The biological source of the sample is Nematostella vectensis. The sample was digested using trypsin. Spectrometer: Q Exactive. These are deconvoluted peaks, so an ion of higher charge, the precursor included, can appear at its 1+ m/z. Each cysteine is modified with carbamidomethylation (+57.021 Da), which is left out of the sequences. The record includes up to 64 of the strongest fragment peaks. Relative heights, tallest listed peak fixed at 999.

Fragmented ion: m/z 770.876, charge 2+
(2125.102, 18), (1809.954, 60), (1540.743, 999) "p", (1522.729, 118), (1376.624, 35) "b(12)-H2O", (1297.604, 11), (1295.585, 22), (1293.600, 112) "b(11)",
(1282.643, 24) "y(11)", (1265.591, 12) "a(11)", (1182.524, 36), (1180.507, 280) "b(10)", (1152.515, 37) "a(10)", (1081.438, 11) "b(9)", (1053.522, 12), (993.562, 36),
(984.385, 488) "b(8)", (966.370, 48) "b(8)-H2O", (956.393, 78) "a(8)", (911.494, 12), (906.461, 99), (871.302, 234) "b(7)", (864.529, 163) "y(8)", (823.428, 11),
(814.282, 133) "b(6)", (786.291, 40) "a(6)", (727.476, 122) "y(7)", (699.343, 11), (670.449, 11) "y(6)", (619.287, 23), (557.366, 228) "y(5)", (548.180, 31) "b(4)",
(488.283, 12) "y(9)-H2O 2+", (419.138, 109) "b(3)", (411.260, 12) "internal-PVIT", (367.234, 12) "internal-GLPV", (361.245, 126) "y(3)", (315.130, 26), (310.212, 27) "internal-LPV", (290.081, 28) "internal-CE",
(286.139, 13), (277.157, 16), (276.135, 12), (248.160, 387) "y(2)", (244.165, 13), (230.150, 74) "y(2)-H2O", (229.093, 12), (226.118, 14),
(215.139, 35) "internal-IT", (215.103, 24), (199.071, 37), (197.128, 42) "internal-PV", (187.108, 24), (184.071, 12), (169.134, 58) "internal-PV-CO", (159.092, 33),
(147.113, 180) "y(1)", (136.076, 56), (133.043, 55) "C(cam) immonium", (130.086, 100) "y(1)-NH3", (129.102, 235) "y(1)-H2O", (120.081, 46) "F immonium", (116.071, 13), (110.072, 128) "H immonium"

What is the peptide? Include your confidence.
(-17.03)-QFCEEHGLPVITK
Confidence: 99%

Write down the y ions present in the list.
y1, y2, y3, y5, y6, y7, y8 and y11.

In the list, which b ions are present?
b3, b4, b6, b7, b8, b9, b10 and b11.